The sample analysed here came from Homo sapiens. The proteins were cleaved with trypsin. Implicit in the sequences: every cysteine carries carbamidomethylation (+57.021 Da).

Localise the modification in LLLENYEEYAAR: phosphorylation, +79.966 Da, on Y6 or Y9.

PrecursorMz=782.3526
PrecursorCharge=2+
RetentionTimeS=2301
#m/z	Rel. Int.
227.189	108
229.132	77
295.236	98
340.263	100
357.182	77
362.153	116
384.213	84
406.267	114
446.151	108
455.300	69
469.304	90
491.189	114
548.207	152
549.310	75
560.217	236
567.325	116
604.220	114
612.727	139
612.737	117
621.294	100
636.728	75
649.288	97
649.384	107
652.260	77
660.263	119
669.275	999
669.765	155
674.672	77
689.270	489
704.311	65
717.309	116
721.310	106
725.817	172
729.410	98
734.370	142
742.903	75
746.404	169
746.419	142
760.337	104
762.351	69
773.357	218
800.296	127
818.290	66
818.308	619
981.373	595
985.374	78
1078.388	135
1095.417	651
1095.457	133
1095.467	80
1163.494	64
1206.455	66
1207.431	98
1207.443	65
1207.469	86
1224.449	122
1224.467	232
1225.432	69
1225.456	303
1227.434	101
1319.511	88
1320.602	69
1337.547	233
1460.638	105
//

The site is Y9: LLLENYEEY(+79.97)AAR. Fits Y9, not Y6: y4 at 560.217, y5 at 689.270 and y6 at 818.308.

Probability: 90%
Identified fragments: y4 (560.217), y5 (689.270), y6 (818.308), y7 (981.373), y7++ (491.189), y8 (1095.417), y8++ (548.207), y9 (1224.449), y9++ (612.727), y10 (1337.547), y10++ (669.275), y11++ (725.817), b3 (340.263), b4 (469.304), b6 (746.404), y2-NH3 (229.132), y6-H2O (800.296), y8-NH3 (1078.388), y9-H2O (1206.455), y9-NH3 (1207.431), y9-NH3++ (604.220), y10-H2O (1319.511), y10-H2O++ (660.263), y11-NH3++ (717.309), precursor-H2O++ (773.357), y9-H2O iso1 (1207.469)